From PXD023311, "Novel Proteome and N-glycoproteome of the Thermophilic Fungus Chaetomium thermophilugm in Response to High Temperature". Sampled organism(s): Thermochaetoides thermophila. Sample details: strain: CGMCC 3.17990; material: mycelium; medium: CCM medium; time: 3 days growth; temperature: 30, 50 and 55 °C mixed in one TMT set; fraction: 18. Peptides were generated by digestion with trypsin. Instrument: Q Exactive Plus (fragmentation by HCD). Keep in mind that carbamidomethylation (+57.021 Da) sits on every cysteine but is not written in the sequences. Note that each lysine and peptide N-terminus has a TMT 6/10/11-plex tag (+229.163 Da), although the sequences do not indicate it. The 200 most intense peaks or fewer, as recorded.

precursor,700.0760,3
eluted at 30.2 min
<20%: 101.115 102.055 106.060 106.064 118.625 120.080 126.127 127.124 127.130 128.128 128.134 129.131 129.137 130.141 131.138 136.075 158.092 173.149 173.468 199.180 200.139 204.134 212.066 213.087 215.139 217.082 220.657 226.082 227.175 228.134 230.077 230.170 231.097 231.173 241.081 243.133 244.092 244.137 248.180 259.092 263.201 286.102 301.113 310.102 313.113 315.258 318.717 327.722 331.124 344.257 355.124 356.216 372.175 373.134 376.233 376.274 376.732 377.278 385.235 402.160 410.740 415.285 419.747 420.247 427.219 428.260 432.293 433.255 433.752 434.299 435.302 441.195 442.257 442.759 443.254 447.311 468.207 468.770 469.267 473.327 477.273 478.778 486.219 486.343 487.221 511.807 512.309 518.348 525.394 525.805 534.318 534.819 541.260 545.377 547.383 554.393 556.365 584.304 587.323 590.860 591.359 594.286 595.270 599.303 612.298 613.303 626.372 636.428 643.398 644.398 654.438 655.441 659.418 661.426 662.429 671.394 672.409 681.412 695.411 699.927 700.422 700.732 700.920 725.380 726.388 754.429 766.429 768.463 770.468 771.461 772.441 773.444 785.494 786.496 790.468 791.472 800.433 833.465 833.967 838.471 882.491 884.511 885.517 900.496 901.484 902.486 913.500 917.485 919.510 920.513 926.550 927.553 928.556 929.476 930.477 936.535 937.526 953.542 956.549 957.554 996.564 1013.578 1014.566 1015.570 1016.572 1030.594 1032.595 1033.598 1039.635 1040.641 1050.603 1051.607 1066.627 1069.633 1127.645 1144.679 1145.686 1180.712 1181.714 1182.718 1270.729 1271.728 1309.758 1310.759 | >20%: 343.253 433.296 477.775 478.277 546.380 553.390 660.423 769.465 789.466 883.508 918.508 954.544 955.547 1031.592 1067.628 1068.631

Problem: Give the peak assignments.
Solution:
376.274 y1
433.296 y2
546.380 y3
660.423 y4
789.466 y5
918.508 y6
1031.592 y7
1144.679 y8
343.253 b1
553.390 b3
654.438 b4
769.465 b5
883.508 b6
954.544 b7
1067.628 b8
1180.712 b9
1309.758 b10
415.285 y2-H2O
643.398 y4-NH3
771.461 y5-H2O
772.441 y5-NH3
900.496 y6-H2O
901.484 y6-NH3
1013.578 y7-H2O
1014.566 y7-NH3
1127.645 y8-NH3
636.428 b4-H2O
936.535 b7-H2O
937.526 b7-NH3
1050.603 b8-NH3
315.258 a1
525.394 a3
926.550 a7
1039.635 a8
199.180 II-CO internal
200.139 NL-CO internal
215.139 LT internal
217.082 TD internal
226.082 EN-H2O internal
227.175 II internal
228.134 NL internal
230.077 DN internal
231.097 EE-CO internal
241.081 EE-H2O internal
243.133 IE internal
244.092 EN internal
259.092 EE internal
301.113 DNA internal
313.113 TDN-H2O internal
331.124 TDN internal
355.124 EEN-H2O internal
356.216 IIE internal
372.175 IEE internal
373.134 EEN internal
402.160 TDNA internal
427.219 PLTD internal
486.219 IEEN internal
541.260 PLTDN internal
612.298 PLTDNA internal
102.055 imm E
230.170 whole tag
126.127 reporter
127.124 reporter
127.130 reporter
128.128 reporter
128.134 reporter
129.131 reporter
129.137 reporter
130.141 reporter
131.138 reporter
231.173 whole tag iso1
244.137 IE internal iso1
344.257 b1 iso1
377.278 y1 iso1
434.299 y2 iso1
435.302 y2 iso2
487.221 IEEN internal iso1
547.383 y3 iso1
554.393 b3 iso1
613.303 PLTDNA internal iso1
644.398 y4-NH3 iso1
655.441 b4 iso1
661.426 y4 iso1
662.429 y4 iso2
770.468 b5 iso1
773.444 y5-NH3 iso1
790.468 y5 iso1
791.472 y5 iso2
884.511 b6 iso1
885.517 b6 iso2
902.486 y6-NH3 iso1
919.510 y6 iso1
920.513 y6 iso2
927.553 a7 iso1
928.556 a7 iso2
955.547 b7 iso1
956.549 b7 iso2
957.554 b7 iso3
1015.570 y7-NH3 iso1
1016.572 y7-NH3 iso2
1032.595 y7 iso1
1033.598 y7 iso2
1040.641 a8 iso1
1051.607 b8-NH3 iso1
1068.631 b8 iso1
1069.633 b8 iso2
1145.686 y8 iso1
1181.714 b9 iso1
1182.718 b9 iso2
1310.759 b10 iso1

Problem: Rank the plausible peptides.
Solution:
1) IPLTDNAIIEENLGK: near certain, 99%

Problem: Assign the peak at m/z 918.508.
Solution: Identity of m/z 918.508: y6 - the last 6 residues (EENLGK), charge 1+.

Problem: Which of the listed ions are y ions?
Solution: y1, y2, y3, y4, y5, y6, y7 and y8.

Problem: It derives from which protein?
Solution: 60S ribosomal protein l7-like protein (CTHT_0071220, G0SFL0, Chaetomium thermophilum), residues 167 to 181.

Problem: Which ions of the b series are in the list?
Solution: b1, b3, b4, b5, b6, b7, b8, b9 and b10.